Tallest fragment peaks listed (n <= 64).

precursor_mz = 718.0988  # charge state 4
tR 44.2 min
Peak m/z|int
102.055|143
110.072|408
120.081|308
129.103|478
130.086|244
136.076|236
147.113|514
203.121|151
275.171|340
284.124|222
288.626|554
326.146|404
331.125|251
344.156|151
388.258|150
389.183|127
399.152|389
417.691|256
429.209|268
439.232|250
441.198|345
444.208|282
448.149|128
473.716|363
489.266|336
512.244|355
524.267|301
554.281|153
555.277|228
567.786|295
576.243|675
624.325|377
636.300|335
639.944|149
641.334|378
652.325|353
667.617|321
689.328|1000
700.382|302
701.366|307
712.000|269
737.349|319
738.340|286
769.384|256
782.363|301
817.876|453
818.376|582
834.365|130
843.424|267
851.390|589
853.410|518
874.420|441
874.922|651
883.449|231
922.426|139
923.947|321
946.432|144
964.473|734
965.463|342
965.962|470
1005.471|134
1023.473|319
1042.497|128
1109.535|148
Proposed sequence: KDGQM(+15.99)LPGEDEPLHALVTANTM(+15.99)ENVK
ID confidence: very strong
Not ruled out: none close
Monoisotopic mass: 2868.3634 Da | Error: +1.0 ppm | Intensity explained: 57% | From protein: Splicing factor 1 (Sf1, Q64213) | Organism: Mus musculus | Precursor neutral mass: 2868.366 Da | Order not fixed by the main ion series: K1-Q4, G8-H14, E23-V25
Peak identities: 147.113 y1+, 489.266 y4+, 636.300 y5+, 737.349 y6+, 851.390 y7+, 922.426 y8+, 1023.473 y9+, 512.244 y9++, 1042.497 y19++, 429.209 b4+, 576.243 b5+, 288.626 b5++, 689.328 b6+, 782.363 b14++, 817.876 b15++, 874.420 b16++, 923.947 b17++, 129.103 y1-H2O+, 130.086 y1-NH3+, 834.365 y7-NH3+, 417.691 y7-NH3++, 1005.471 y9-H2O+, 883.449 y16-NH3++, 284.124 b3-NH3+, 965.463 b18-H2O++, 965.962 b18-NH3++, 389.183 internal-QM(+15.99)L, 399.152 internal-PGED, 448.149 internal-DGQM(+15.99), 102.055 Imm-E, 110.072 Imm-H, 818.376 b15++ isotope, 874.922 b16++ isotope

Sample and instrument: organism=Mus musculus. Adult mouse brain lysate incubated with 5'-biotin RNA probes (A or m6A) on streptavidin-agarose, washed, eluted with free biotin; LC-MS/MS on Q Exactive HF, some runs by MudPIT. Recorded for this sample: material: brain lysate; extract: RNA pulldown eluate (biotin elution). The protease used was trypsin. The mass spectrometer was Q Exactive HF.